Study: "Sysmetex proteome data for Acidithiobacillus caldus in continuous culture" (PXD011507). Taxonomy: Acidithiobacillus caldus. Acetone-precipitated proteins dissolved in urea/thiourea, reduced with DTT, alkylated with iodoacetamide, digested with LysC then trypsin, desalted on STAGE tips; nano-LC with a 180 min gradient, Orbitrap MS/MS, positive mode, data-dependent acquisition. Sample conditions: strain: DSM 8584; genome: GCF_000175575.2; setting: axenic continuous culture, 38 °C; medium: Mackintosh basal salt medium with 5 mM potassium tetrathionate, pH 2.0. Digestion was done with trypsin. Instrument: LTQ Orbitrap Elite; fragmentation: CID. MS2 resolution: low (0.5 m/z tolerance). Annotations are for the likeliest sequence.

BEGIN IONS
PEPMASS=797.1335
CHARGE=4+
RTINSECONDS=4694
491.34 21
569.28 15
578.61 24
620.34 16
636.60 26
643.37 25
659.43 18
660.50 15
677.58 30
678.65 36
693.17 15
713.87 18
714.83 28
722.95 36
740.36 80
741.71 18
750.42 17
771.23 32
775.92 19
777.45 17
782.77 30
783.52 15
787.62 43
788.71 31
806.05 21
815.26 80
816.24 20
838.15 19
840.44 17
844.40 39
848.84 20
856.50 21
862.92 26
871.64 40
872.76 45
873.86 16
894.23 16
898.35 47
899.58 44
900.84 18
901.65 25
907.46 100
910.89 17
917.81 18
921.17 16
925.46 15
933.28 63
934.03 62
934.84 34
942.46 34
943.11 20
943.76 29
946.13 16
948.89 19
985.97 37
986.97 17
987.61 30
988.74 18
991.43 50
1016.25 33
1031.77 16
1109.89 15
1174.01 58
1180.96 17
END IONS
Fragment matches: y5 (491.34), y6 (620.34), y8 (840.44), y13(2+) (750.42), y14(2+) (815.26), y15(2+) (871.64), y17(2+) (942.46), y18(2+) (1016.25), y27(3+) (991.43), b6 (643.37), b7 (740.36), b14(2+) (722.95), b17(2+) (901.65), b19(2+) (1031.77), b20(2+) (1109.89), b21(2+) (1174.01)
Proposed sequence: TISHFGPEGNDFAALEDLFRQYGETGTGR (99%)
Chemical formula: C140H205N39O47 | Cleavages seen: 14 of 28 | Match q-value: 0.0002 | Protein match: Phosphoribulokinase (BAE27_08340, A0A1E7YM60) | Position in protein: 65-93 | Observed mass: 3184.505 Da | Order not shown by the fragments: T1-I2, S3-G6, E8-D11, L18-F19, Y22-G23, T25-R29